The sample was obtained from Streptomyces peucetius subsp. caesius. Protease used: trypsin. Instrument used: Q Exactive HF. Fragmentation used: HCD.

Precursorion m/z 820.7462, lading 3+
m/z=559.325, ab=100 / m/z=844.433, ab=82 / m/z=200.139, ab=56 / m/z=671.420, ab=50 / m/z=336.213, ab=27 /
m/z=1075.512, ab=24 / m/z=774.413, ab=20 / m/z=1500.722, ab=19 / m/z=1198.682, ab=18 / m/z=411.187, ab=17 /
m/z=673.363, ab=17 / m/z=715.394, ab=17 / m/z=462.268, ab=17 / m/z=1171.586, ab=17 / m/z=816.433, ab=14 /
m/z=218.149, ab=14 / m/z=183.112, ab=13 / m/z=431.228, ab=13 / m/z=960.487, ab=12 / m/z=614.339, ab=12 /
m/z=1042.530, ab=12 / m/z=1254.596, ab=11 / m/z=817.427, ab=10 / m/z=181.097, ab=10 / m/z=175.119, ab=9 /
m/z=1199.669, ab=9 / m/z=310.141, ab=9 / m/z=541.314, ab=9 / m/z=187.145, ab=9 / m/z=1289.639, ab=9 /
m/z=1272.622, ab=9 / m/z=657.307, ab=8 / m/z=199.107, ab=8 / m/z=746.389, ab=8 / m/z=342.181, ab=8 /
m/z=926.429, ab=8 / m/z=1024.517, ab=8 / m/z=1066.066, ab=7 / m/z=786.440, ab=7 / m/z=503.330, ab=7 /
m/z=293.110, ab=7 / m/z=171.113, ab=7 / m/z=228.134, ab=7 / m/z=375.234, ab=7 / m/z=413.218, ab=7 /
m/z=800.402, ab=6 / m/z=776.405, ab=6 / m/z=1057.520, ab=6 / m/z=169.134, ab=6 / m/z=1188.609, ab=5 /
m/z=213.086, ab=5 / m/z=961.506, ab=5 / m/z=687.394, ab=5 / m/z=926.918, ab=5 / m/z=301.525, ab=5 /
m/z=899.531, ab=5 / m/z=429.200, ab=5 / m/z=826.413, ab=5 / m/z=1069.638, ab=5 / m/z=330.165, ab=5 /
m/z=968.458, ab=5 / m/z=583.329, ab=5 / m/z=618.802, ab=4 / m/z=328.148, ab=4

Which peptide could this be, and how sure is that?
RLSWATEPTETLDWTNPPFAK
Posterior probability: 99%

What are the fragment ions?
* 218.149 = y2
* 183.112 = y3++
* 462.268 = y4
* 559.325 = y5
* 673.363 = y6
* 774.413 = y7
* 960.487 = y8
* 1075.512 = y9
* 1188.609 = y10
* 1289.639 = y11
* 614.339 = b5
* 715.394 = b6
* 844.433 = b7
* 1042.530 = b9
* 1171.586 = b10
* 1272.622 = b11
* 1500.722 = b13
* 200.139 = y2-H2O
* 1057.520 = y9-H2O
* 800.402 = y14-NH3++
* 826.413 = b7-H2O
* 1024.517 = b9-H2O
* 1254.596 = b11-H2O
* 687.394 = a6
* 816.433 = a7
* 171.113 = internal PT-CO
* 181.097 = internal PT-H2O
* 199.107 = internal PT
* 310.141 = internal TEP-H2O
* 328.148 = internal TEP
* 330.165 = internal TLD
* 342.181 = internal PPF
* 413.218 = internal PPFA
* 429.200 = internal TEPT
* 657.307 = internal PTETLD

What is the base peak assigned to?
The peak at m/z 559.325 is assigned to y5, which represents the last 5 residues (PPFAK), charge 1+.

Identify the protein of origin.
Acetyl-coenzyme A synthetase (acs, A0ABY6I953), residues 50 to 70.

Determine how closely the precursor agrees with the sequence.
Taking 820.7447 as the calculated m/z, the error equals +1.9 ppm.